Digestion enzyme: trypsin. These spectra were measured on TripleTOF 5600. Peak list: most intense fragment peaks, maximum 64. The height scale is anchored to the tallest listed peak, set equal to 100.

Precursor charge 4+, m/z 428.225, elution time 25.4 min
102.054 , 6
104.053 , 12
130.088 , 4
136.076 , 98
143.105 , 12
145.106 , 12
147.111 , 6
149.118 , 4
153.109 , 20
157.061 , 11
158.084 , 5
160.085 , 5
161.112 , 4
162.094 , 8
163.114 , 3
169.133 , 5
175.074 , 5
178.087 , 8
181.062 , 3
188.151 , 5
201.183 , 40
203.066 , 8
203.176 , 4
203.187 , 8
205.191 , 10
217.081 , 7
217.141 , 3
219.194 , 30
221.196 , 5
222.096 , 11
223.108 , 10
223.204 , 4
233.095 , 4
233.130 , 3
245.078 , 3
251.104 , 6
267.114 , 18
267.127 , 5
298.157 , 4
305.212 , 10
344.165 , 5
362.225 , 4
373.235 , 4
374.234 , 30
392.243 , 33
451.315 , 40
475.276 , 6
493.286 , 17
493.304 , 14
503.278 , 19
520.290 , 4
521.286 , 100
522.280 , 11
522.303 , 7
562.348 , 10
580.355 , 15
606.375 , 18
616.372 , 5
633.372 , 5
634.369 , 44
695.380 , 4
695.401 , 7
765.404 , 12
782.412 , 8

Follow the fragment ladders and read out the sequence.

The precursor appears at m/z 428.225 with charge 4+; its neutral mass is 1708.871 Da.

Beginning at water plus a proton (19.018), read the y ions from the C-terminus:
y1 451.315: +432.297 = K(+304.21)
y2 580.355: +129.040 = E
y3 695.380: +115.025 = D
y4 782.412: +87.032 = S
Final y -> MH+: 927.47 = a gap that this step does not resolve

Stepping through the b ions from the N-terminus, beginning from a proton (1.007):
b1 392.243: +391.236 = S with the terminal +304.21
b2 521.286: +129.043 = E
b3 634.369: +113.083 = L/I
b4 765.404: +131.035 = M

Given the precursor mass, the b ion at 765.404 and the y ion at 782.412 break bonds that are 163.07 apart: Y

The match is the peptide [iTRAQ8plex]-SEIMYSDEK[iTRAQ8plex]. Its calculated mass is 1708.880 Da. Caveat: nothing in these steps tells L from I.

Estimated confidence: 99%
Fragment assignments: [(102.054, "imm(E)"), (104.053, "imm(M)"), (136.076, "imm(Y)"), (203.066, "SD internal"), (298.157, "y7++++"), (305.212, "whole tag"), (392.243, "b1"), (451.315, "y1"), (493.286, "a2"), (503.278, "b2-H2O"), (521.286, "b2"), (562.348, "y2-H2O"), (580.355, "y2"), (606.375, "a3"), (634.369, "b3"), (695.380, "y3"), (765.404, "b4"), (782.412, "y4")]